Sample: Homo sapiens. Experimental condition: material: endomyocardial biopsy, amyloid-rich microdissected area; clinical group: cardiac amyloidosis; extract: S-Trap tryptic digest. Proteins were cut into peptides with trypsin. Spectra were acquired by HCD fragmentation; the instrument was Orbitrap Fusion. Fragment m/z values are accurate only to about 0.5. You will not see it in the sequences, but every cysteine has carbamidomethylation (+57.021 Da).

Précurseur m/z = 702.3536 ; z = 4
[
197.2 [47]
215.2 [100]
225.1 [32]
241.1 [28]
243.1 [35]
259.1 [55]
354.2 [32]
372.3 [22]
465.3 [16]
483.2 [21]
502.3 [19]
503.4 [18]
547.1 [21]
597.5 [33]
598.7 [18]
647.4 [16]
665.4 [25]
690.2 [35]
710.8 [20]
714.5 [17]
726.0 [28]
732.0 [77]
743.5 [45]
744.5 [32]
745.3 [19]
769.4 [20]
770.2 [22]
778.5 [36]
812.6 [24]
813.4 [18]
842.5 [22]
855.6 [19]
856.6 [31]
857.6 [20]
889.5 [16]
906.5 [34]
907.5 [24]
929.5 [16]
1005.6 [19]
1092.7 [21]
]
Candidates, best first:
1. ELEEISERLEEAGGATSVQIEM[+15.9949]NKK | 99%
Formula: C116H196N32O46S | Calculated mass: 2805.3702 Da | Bonds covered: 11 of 24 | Neutral mass: 2805.385 Da | Order not fixed by the main ion series: E1-L2, S6-A12, G14-A15, E21-K25
Fragment ions: 665.4: y5, 778.5: y6 +I, 906.5: y7 +Q, 1005.6: y8 +V, 1092.7: y9 +S, 547.1: y9++, 597.5: y10++ +T, 690.2: y13++ +GGA, 732.0: y20+++, 769.4: y21+++ +I, 855.6: y23+++ +EE, 243.1: b2 +EL, 743.5: b13++, 647.4: y5-H2O, 889.5: y7-NH3, 354.2: b3-H2O, 483.2: b4-H2O, 215.2: a2, 372.3: b3 or y3-NH3, 907.5: y7 M+1